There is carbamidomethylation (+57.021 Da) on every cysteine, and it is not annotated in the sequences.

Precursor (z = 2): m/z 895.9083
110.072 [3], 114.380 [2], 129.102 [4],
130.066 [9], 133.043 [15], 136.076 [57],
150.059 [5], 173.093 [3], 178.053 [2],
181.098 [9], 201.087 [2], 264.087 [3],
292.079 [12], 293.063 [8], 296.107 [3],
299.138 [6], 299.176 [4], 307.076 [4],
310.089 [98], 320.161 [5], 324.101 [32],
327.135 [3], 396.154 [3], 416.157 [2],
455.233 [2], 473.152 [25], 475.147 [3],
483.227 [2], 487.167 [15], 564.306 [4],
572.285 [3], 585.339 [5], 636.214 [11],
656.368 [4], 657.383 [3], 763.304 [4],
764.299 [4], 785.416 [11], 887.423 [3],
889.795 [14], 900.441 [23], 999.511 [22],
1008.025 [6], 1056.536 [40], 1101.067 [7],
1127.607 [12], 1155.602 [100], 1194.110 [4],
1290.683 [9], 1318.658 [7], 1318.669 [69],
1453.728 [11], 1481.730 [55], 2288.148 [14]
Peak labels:
y1	150.059
y2	310.089
y3	473.152
y4	636.214
b5	585.339
b6	656.368
b7	785.416
b8	900.441
b9	999.511
b10	1056.536
b11	1155.602
b12	1318.669
b13	1481.730
y2-H2O	292.079
a11	1127.607
a13	1453.728
int. EA-CO	173.093
int. EA	201.087
int. YC-CO	296.107
int. YY-CO	299.138
int. GVY	320.161
int. YC	324.101
int. YY	327.135
int. GVYY	483.227
int. YYC	487.167
immonium C(cam)	133.043
immonium Y	136.076
Top candidate: ISRVEAEDVGVYYCM
Confidence in the match: high, 99%
Chemical formula: C77H119N19O26S2
Theoretical neutral mass: 1789.8015 Da
Error: +0.3 ppm
Explained intensity: 82%
Bond coverage: 10 of 14
Precursor neutral mass: 1789.802 Da
Termini: one end was not made by the enzyme

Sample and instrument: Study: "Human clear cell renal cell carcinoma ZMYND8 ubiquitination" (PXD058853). The analysed material came from Homo sapiens. The study asks how the ubiquitin ligase adaptor SPOP modifies ZMYND8 in clear cell renal cell carcinoma and drives mTOR inhibitor resistance. For this dataset, tagged ZMYND8 was co-expressed with ubiquitin and SPOP in 293T cells and immunopurified (anti-HA or anti-Flag) to map ubiquitination sites. Sample conditions: strain: HEK293T; material: cell lysate immunoprecipitate; genotype: overexpression of tagged ZMYND8, ubiquitin and SPOP. Digestion: trypsin. The peptides were measured on LTQ Orbitrap Elite. Multiply charged fragments may be listed at their singly charged m/z, since the data were charge-deconvoluted.